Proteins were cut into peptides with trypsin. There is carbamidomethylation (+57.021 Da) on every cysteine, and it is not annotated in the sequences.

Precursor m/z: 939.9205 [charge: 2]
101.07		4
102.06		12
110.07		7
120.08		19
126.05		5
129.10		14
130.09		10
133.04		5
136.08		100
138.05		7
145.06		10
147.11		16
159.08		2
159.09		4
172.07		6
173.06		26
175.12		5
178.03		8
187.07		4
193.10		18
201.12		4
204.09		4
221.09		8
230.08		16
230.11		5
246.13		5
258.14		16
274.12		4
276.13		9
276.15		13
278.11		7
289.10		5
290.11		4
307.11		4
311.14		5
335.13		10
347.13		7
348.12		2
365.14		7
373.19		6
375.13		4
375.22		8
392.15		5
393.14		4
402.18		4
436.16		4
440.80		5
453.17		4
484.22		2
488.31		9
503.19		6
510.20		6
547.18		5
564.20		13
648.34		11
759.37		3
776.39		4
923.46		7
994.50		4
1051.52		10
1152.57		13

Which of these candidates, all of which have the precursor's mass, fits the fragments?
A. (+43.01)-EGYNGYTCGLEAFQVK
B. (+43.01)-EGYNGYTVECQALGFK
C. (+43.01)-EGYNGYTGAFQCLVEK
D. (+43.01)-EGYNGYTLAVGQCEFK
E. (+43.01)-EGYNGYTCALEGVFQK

(+43.01)-EGYNGYTGAFQCLVEK, labeled C. Totals of matched b and y ions: 7 for A, 7 for B, 14 for C, 7 for D and 7 for E.

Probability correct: 90%
Identified fragments:
147.11,y1
276.15,y2
375.22,y3
488.31,y4
648.34,y5
776.39,y6
923.46,y7
994.50,y8
1051.52,y9
1152.57,y10
173.06,b1
230.08,b2
393.14,b3
564.20,b5
129.10,y1-H2O
130.09,y1-NH3
258.14,y2-H2O
759.37,y6-NH3
375.13,b3-H2O
547.18,b5-NH3
145.06,a1
365.14,a3
159.08,TG internal
172.07,NG internal
193.10,GY-CO internal
221.09,GY internal
230.11,TGA internal
246.13,CL-CO internal
274.12,CL internal
276.13,FQ internal
278.11,YN internal
289.10,QC internal
335.13,GYN internal
373.19,CLV internal
392.15,GYNG internal
402.18,QCL internal
436.16,FQC internal
101.07,imm(Q)
102.06,imm(E)
120.08,imm(F)
133.04,imm(C(cam))
136.08,imm(Y)